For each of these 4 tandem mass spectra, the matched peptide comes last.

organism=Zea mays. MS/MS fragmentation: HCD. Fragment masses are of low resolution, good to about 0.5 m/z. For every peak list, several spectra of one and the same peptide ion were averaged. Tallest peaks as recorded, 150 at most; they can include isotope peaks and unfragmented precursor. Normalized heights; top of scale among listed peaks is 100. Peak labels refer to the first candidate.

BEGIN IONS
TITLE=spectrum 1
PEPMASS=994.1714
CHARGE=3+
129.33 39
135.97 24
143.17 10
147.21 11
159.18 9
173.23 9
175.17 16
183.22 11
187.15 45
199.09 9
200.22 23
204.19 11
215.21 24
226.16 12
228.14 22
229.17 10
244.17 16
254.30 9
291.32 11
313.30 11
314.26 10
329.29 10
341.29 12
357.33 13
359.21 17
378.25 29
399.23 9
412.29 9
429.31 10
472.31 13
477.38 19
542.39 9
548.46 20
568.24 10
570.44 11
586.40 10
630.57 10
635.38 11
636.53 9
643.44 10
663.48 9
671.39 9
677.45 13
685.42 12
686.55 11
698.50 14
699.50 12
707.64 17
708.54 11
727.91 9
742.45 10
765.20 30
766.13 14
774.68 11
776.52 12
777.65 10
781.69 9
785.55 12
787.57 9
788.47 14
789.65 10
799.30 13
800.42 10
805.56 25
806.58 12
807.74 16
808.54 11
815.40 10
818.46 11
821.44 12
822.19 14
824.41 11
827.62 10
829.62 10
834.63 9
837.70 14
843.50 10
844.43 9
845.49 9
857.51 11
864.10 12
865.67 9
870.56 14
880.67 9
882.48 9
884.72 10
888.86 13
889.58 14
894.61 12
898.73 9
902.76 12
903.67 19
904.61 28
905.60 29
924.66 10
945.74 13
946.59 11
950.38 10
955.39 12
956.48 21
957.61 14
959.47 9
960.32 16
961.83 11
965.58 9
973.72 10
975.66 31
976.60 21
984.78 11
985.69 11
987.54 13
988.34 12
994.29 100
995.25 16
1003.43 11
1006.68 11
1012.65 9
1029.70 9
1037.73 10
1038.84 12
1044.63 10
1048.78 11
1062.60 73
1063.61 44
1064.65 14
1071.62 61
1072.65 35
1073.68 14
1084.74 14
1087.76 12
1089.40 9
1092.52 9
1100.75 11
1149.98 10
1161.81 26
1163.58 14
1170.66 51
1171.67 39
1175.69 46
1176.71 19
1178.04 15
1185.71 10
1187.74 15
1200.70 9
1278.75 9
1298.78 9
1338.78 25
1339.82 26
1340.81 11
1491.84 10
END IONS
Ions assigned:
m/z 1071.62: b9
m/z 1170.66: b10
m/z 187.15: a2 or y2-17
m/z 1063.61: y11
m/z 1171.67: b10 13C
m/z 1072.65: b9 13C
m/z 765.20: b13^2+
m/z 905.60: y9
m/z 378.25: y4
m/z 1339.82: y13
m/z 215.21: b2
m/z 135.97: Y immonium
m/z 976.60: y10
m/z 956.48: b8
m/z 548.46: y6
m/z 1176.71: y12
m/z 477.38: y5
m/z 707.64: b12^2+
m/z 698.50: b6
m/z 788.47: y8-18
m/z 957.61: b8 13C
m/z 1064.65: y11 13C
m/z 677.45: y7
m/z 1038.84: b18^2+
m/z 204.19: y2
m/z 291.32: y3
m/z 1340.81: y13 13C
m/z 147.21: y1
m/z 429.31: b4
m/z 827.62: b7
m/z 1298.78: b11
m/z 542.39: b5
Candidate: TIVDLREEDVKDDLYLSAVQ[Deamidated]EAVSSGK (near certain)
Mods: deamidation on Q20 | Calculated mass: 2979.4924 Da

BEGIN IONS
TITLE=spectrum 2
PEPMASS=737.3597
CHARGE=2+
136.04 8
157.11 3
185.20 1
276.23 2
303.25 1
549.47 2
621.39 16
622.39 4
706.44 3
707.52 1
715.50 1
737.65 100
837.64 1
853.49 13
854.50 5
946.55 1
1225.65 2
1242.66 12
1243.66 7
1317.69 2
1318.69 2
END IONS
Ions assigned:
m/z 621.39: b5
m/z 853.49: y7
m/z 1242.66: b10
m/z 136.04: Y immonium
m/z 1243.66: b10 13C
m/z 854.50: y7 13C
m/z 622.39: b5 13C
m/z 706.44: y6
m/z 157.11: y1-18
m/z 1317.69: y11
m/z 1225.65: b10-17
m/z 1318.69: y11 13C
m/z 303.25: b2-17
m/z 707.52: y6 13C
m/z 946.55: b8-18
Candidate: RYVSDFPVYDGR (very likely)
Mods: none | Calculated mass: 1472.7048 Da

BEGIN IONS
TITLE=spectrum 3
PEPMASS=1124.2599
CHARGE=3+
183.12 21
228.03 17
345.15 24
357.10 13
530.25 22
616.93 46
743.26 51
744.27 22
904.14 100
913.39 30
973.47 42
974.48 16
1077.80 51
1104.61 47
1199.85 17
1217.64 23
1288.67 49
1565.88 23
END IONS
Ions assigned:
m/z 904.14: b18^2+
m/z 1077.80: b21^2+
m/z 743.26: b7
m/z 1288.67: y11
m/z 1104.61: y9
m/z 973.47: y8
m/z 913.39: b9
m/z 345.15: b3
m/z 1217.64: y10
m/z 530.25: y4
m/z 744.27: b7 13C
m/z 1199.85: b23^2+
m/z 974.48: y8 13C
Candidate: STRPEGDLGPLHAFTAGVYIALMMAQIEILR (very likely)
Mods: none | Calculated mass: 3369.7577 Da

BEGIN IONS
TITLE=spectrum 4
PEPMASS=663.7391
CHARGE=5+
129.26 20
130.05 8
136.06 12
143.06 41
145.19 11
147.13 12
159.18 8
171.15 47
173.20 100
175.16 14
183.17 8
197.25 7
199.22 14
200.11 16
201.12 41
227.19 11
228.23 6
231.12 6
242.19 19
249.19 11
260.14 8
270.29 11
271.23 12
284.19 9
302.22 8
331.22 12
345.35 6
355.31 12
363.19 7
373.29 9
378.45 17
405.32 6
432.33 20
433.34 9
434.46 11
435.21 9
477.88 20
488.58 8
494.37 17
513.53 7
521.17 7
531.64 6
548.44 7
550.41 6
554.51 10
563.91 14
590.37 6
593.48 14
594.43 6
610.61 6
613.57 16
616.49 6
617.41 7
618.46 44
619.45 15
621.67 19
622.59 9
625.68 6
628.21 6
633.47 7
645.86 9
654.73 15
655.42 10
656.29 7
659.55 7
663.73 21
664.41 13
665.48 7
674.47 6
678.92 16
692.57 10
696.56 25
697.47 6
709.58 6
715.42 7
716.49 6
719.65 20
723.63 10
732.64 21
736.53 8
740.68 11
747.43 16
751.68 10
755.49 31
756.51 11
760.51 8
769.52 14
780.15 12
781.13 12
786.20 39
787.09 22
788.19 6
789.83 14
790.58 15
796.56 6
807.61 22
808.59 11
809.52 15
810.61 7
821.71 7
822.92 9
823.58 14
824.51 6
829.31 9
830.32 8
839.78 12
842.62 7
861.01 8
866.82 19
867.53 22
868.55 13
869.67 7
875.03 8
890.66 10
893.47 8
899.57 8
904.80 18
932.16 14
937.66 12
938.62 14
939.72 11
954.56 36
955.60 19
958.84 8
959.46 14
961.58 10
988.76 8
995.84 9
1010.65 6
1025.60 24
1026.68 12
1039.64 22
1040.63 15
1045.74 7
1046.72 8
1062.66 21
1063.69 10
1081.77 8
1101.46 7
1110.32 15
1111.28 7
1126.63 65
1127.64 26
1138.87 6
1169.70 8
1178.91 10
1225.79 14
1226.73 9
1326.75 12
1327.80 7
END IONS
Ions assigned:
m/z 173.20: y3^2+
m/z 171.15: b2
m/z 618.46: y5
m/z 143.06: a2
m/z 786.20: y22^3+
m/z 755.49: y6
m/z 432.33: y4
m/z 242.19: b3
m/z 1110.32: y21^2+
m/z 619.45: y5 13C
m/z 959.46: b9
m/z 1225.79: y11
m/z 932.16: y17^2+
m/z 175.16: y1
m/z 1326.75: y12
m/z 839.78: y15^2+
m/z 136.06: Y immonium
m/z 756.51: y6 13C
m/z 1178.91: y22^2+
m/z 1226.73: y11 13C
m/z 988.76: y18^2+
m/z 159.18: W immonium
m/z 875.03: y16^2+
m/z 1081.77: y20^2+
m/z 1327.80: y12 13C
m/z 1045.74: b20^2+
m/z 345.35: y3
Candidate: VAAAQYILEHGADINAVDHTGQTALHWSAVR (near certain)
Mods: none | Calculated mass: 3313.6592 Da